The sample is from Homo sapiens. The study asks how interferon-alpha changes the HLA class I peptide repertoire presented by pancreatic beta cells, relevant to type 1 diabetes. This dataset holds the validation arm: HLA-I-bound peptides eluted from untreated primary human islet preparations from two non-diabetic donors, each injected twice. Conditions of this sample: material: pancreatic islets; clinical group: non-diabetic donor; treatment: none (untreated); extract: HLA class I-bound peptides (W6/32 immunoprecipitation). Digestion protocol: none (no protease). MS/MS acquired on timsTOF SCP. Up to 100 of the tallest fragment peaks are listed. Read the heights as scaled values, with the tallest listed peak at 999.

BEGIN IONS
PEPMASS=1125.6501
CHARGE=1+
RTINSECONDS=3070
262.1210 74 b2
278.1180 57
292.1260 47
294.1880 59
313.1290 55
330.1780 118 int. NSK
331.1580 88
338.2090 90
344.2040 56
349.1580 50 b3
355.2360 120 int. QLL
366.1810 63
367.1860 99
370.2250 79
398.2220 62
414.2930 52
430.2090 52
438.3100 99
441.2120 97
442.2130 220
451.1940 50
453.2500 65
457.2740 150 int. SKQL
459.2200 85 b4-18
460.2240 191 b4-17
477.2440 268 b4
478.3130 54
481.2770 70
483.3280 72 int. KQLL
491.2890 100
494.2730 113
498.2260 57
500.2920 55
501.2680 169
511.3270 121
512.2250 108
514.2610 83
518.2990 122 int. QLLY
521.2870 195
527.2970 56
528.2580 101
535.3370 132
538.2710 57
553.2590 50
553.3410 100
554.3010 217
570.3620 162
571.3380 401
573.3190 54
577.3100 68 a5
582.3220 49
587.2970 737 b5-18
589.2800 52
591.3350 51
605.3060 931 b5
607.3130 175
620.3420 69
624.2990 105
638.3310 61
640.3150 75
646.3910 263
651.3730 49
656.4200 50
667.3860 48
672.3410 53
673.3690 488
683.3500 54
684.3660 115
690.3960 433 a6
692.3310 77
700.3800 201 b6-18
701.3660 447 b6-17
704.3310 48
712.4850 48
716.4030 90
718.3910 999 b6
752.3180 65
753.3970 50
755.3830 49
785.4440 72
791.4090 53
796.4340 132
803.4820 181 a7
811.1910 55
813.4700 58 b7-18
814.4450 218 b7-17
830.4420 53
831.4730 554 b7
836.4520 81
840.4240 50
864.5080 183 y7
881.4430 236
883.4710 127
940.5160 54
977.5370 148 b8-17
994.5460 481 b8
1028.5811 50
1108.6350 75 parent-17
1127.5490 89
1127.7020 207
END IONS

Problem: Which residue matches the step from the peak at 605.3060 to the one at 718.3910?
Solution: The spacing of 113.0850 matches leucine or isoleucine (L/I), whose residue mass is 113.0841.

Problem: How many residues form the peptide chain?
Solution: 9 residues.

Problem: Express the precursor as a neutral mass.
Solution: 1124.643 Da, the result of (m/z minus 1.00728) times 1.

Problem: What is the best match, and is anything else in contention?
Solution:
#1 FNSKQLLYL, 0.99

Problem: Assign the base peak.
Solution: m/z 718.3910 is assigned as b6, that is, the first 6 residues (FNSKQL), charge 1+.

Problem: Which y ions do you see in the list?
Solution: y7.

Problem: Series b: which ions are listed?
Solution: b2, b3, b4, b5, b6, b7 and b8.

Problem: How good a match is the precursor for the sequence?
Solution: Error in ppm: +17.6 (calculated m/z 1125.6303).